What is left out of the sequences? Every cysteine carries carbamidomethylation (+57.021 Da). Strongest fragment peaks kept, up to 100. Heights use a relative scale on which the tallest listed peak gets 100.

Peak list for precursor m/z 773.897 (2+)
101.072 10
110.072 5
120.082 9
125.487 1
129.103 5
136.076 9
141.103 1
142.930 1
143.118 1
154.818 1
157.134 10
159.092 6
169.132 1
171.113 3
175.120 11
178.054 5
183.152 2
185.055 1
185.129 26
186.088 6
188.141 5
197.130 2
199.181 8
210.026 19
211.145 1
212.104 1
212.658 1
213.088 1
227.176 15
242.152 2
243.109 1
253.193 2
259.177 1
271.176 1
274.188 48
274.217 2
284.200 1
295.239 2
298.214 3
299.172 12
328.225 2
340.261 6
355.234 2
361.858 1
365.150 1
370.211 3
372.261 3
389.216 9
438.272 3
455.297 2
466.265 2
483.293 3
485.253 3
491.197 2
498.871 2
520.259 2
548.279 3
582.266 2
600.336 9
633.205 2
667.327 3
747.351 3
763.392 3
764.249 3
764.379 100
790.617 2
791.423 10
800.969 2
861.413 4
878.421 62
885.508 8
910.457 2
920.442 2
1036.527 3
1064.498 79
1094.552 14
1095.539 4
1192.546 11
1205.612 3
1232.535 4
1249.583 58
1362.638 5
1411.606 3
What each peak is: imm(Q) = 101.072, imm(F) = 120.082, internal LG-CO = 143.118, a2 = 157.134, imm(W) = 159.092, internal LG = 171.113, y1 = 175.120, b2 = 185.129, internal GQ = 186.088, internal NP = 212.104, internal ALG = 242.152, y2 = 274.188, b3 = 298.214, internal LGQ = 299.172, b4 = 355.234, internal ALGQ = 370.211, y3 = 389.216, a5 = 455.297, b5-NH3 = 466.265, b5 = 483.293, internal LGQW = 485.253, internal PFMD = 491.197, y4 = 520.259, y5 = 667.327, y6-NH3 = 747.351, y6 = 764.379, y7 = 878.421, y8 = 1064.498, y10 = 1249.583
What it could be:
- LALGQWNPFMDVR, probability 99%
Modifications: none; Elemental formula: C71H107N19O18S; Share of listed intensity explained: 69%; Backbone bonds with an ion: 11 of 12; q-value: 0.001; Organism: Acanthamoeba castellanii; Specificity: one end was not made by the enzyme

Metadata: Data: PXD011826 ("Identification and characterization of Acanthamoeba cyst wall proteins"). Species: Acanthamoeba castellanii str. Neff. Proteomic identification of cyst wall proteins of Acanthamoeba castellanii from purified mature cyst walls. Biological replicates were digested in solution or in gel with trypsin or chymotrypsin and analysed by LC-MS/MS to identify lectin families. Recorded for this sample: strain: Neff; material: purified mature cyst walls. The proteins had been digested by trypsin.